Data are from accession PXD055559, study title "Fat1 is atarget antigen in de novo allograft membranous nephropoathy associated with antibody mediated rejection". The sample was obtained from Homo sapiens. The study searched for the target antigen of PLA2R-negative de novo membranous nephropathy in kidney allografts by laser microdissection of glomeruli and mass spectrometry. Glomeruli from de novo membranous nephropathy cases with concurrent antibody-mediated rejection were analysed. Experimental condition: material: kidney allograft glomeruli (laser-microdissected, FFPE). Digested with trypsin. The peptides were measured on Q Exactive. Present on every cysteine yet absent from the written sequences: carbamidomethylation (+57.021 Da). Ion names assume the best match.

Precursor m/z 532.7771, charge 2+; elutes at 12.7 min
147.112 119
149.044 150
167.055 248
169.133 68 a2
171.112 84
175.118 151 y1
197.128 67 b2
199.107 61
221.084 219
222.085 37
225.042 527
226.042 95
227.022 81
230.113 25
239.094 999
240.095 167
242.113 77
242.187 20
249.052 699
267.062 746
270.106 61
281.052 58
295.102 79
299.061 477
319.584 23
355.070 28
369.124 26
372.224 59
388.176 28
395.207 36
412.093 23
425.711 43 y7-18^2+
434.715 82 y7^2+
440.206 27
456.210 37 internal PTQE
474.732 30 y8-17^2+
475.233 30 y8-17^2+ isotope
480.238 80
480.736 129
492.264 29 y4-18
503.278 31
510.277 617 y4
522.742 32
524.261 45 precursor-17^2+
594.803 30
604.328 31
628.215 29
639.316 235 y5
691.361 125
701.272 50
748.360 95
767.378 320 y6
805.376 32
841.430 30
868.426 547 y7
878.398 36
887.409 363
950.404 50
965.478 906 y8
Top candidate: VPTQEPTHR (almost certain)
Elemental formula: C45H73N15O15; Share of listed intensity explained: 33%; Cleavages seen: 6 of 8; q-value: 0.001; Protein: KN motif and ankyrin repeat domain-containing protein 2 (KANK2, Q63ZY3); Position in protein: 447-455; Measured neutral mass: 1063.540 Da